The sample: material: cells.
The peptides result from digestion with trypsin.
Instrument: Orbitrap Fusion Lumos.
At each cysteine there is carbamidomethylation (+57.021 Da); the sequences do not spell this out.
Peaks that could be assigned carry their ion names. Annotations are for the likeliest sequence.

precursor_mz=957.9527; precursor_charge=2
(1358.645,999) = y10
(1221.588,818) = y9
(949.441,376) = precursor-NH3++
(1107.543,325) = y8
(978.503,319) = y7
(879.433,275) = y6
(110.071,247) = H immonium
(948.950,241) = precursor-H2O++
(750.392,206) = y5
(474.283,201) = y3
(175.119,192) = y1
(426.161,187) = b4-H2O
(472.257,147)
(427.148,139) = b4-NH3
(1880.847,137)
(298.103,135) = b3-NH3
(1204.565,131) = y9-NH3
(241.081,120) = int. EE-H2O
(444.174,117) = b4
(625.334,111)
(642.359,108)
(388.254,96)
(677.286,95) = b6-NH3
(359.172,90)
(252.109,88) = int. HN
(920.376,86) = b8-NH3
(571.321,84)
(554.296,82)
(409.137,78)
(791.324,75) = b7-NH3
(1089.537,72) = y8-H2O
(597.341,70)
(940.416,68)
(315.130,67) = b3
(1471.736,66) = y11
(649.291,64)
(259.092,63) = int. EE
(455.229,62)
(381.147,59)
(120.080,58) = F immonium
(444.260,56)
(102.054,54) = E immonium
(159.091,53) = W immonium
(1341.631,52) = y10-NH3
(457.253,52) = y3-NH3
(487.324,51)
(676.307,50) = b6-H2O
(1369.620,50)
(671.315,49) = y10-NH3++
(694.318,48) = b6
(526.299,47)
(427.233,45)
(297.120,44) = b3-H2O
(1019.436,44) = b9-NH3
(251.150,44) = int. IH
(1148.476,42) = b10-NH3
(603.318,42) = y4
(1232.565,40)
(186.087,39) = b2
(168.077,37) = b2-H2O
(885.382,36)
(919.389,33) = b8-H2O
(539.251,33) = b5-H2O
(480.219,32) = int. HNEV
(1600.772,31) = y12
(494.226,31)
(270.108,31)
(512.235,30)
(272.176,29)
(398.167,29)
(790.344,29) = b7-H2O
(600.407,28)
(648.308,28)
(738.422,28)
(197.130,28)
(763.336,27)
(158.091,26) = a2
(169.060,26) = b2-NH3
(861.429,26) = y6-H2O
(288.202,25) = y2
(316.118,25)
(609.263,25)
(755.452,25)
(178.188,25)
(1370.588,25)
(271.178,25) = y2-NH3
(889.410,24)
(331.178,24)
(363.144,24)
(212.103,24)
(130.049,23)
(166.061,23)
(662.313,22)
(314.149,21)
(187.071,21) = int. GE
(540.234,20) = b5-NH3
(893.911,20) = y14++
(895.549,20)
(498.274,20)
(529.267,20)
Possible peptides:
#1 QGEEIHNEVEFEWLR	secure, 99%
PTMs: none; Molecular formula: C85H123N23O28; Precursor error: +0.0 ppm; Explained intensity: 75%; Order not fixed by the main ion series: none